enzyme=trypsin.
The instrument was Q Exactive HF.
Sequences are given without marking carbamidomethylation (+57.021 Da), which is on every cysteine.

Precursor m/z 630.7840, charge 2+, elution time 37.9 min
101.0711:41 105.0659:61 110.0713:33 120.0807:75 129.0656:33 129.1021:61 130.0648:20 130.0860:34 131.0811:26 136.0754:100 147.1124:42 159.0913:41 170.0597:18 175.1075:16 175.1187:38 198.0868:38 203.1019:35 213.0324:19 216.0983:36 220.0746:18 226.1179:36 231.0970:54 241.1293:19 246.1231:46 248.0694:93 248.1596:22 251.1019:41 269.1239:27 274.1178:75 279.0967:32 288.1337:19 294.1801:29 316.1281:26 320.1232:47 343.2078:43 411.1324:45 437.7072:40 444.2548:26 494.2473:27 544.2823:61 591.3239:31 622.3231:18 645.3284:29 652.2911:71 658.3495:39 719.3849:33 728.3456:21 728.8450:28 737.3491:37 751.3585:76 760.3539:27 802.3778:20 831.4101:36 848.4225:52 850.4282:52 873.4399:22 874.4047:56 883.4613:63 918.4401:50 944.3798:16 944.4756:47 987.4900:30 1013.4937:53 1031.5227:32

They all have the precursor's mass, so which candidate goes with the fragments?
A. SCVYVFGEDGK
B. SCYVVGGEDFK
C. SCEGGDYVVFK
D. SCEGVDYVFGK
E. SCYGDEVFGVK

Answer: B
Match counts for b and y ions: 5 for A, 8 for B, 4 for C, 3 for D and 5 for E.

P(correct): 99%
Peak identities: {"imm. Y": 136.0754, "b2": 248.0694, "y7": 751.3585, "imm. F": 120.0807, "y6": 652.2911, "y1-18": 129.1021, "y9": 1013.4937, "y8": 850.4282, "b3": 411.1324, "y1": 147.1124, "y1-17": 130.0860, "y2": 294.1801, "a2": 220.0746}
Apparently also in the isolation window: SWLHDTLCTK, 2+, precursor 630.81. Ions: y2 248.1596, b2 274.1178, y5 622.3231, y6 737.3491, y7 874.4047, y8 987.4900